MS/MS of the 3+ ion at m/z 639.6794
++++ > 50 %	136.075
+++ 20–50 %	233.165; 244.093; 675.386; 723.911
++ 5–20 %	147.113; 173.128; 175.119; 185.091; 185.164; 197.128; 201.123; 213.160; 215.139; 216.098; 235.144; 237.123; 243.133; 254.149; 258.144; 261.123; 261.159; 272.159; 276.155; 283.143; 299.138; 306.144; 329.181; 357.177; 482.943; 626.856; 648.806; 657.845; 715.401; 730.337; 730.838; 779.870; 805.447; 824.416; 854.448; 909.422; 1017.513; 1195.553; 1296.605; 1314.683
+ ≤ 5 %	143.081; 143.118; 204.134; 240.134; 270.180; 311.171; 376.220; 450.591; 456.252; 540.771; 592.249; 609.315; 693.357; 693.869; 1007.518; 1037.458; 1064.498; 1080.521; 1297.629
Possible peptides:
1) IFASIAPSIYGHEDIKR (prob. 99%)
Molecular formula: C88H137N23O25; Theoretical neutral mass: 1916.0156 Da; Mass error: +0.4 ppm; Share of listed intensity explained: 35%
Annotation:
Y immonium 136.075
a2 233.165
int. FAS 306.144
y1 175.119
y11 1314.683
y11++ 657.845
b2 261.159
y8 1017.513
int. ASI-H2O 254.149
y7 854.448
int. ASI 272.159
y10++ 609.315
y12++ 693.357
Probably mixed in: GGELVYTDSEARDVFEK [z=3] - y1 147.113, b3 244.093, y2 276.155, b4 357.177, y10 1195.553, y11 1296.605

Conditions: Sample organism: Homo sapiens. The sample: strain: RT-112; material: cultured cells; genotype: HDAC5 overexpression (lentiviral); health: urothelial carcinoma; medium: DMEM GlutaMAX with 10% fetal calf serum. Protein digestion was performed with trypsin. Peptides were fragmented with HCD and the spectra were recorded on Q Exactive.